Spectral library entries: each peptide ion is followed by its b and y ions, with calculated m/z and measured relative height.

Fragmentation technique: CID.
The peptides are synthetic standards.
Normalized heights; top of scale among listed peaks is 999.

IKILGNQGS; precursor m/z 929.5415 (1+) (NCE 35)
291.130 10 y3+
355.270 80 b3+
405.173 20 y4+
462.194 60 y5+
468.354 130 b4+
525.376 110 b5+
575.278 350 y6+
639.419 290 b6+
688.362 410 y7+
767.477 869 b7+
816.457 80 y8+
824.499 999 b8+

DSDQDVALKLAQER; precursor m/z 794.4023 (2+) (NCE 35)
304.162 20 y2+
318.093 20 b3+
429.264 20 y7++
432.220 110 y3+
446.152 60 b4+
464.782 10 y8++
503.257 400 y4+
514.317 130 y9++
543.277 60 b10++
561.179 150 b5+
571.830 80 y10++
616.341 669 y5+
635.859 589 y11++
642.825 40 b12++
660.247 90 b6+
693.373 170 y12++
731.284 140 b7+
736.889 999 y13++
744.436 569 y6+
844.368 140 b8+
857.520 440 y7+
928.557 759 y8+
972.463 20 b9+
1027.626 320 y9+
1085.547 170 b10+
1142.653 150 y10+
1156.584 50 b11+
1270.711 10 y11+
1284.643 20 b12+
1413.686 50 b13+

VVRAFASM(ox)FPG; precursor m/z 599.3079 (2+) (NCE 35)
173.092 110 y2+
320.160 130 y3+
355.245 60 b3+
426.282 40 b4+
439.731 50 b8++
467.196 40 y4+
500.239 70 y9++
513.266 310 b9++
549.774 190 y10++
554.228 160 y5+
561.792 220 b10++
573.351 170 b5+
625.265 80 y6+
644.388 170 b6+
731.420 60 b7+
772.333 40 y7+
843.371 60 y8+
878.455 290 b8+
999.472 40 y9+
1025.524 999 b9+

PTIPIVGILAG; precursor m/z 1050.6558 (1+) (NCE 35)
409.245 20 b4+
522.329 110 b5+
529.334 40 y6+
621.397 130 b6+
642.419 20 y7+
678.419 100 b7+
739.471 310 y8+
791.503 370 b8+
852.555 50 y9+
904.587 430 b9+
975.624 999 b10+

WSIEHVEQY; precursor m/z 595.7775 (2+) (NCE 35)
182.081 120 y1+
274.119 60 b2+
310.140 160 y2+
402.680 20 y6++
439.182 60 y3+
441.211 50 b7++
459.222 10 y7++
505.241 999 b8++
516.245 40 b4+
538.251 40 y4+
653.304 70 b5+
675.310 90 y5+
752.373 210 b6+
804.352 80 y6+
881.415 450 b7+
917.436 180 y7+
1004.468 60 y8+
1009.474 340 b8+